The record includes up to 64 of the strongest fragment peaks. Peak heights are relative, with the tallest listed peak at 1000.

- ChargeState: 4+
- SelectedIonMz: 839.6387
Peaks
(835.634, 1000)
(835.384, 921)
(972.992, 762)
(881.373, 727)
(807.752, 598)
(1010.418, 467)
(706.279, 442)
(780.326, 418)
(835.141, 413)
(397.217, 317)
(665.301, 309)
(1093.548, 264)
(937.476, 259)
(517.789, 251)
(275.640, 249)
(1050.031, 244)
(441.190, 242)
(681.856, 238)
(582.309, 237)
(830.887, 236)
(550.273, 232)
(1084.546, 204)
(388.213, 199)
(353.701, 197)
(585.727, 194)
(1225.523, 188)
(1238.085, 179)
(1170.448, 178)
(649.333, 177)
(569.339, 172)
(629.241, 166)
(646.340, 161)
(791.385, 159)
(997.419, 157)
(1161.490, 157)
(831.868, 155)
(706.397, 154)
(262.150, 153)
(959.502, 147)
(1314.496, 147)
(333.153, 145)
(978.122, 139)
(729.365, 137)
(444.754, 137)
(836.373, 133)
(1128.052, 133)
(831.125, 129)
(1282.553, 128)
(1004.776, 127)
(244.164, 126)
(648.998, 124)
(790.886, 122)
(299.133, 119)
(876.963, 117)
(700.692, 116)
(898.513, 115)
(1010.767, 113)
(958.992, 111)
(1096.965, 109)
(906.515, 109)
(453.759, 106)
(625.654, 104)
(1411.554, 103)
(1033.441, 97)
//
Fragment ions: y2 262.15 | y4^2 275.64 | y5^2 333.15 | b6^2 353.70 | b7-H2O^2 388.21 | b7^2 397.22 | y7^2 441.19 | b8-H2O^2 444.75 | b8^2 453.76 | b9^2 517.79 | y4 550.27 | b5 569.34 | b10^2 582.31 | y9^2 585.73 | y10^2 629.24 | b11^2 646.34 | b17^3 649.00 | b17^3 M+1 649.33 | y5 665.30 | b12^2 681.86 | y12^2 706.28 | b6 706.40 | b20^3 729.37 | y6 780.33 | p-H2O^4 835.14 | p-NH3^4 835.38 | p-NH3^4 M+1 835.63 | y7 881.37 | b8 906.52 | b16^2 937.48 | b17^2 972.99 | y17^2 997.42 | y8 1010.42 | b19^2 1050.03 | b20-H2O^2 1084.55 | b20^2 1093.55 | y19^2 1096.97 | y20^2 1161.49 | y9 1170.45 | y21^2 1225.52 | b22^2 1238.09 | y11 1314.50 | y12 1411.55
What it could be: {"LREAVHSLQEQAPREEAPGSC[+57.0215]ETDDC[+57.0215]KSR": 0.99}
PTMs: carbamidomethylation on C21 and carbamidomethylation on C26 | Intensity explained: 78% | Organism: Mus musculus | Measured neutral mass: 3354.526 Da | Order not shown by the fragments: L1-V5, P13-E16, C26-K27, S28-R29

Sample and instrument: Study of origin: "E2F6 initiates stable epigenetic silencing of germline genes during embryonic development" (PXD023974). Sample origin: Mus musculus. The sample: strain: E14TG2a embryonic stem cells; material: nuclear extract; genotype: 3xHA-E2F6 expressing; treatment: anti-HA immunoprecipitation. Spectrometer: Q Exactive Plus.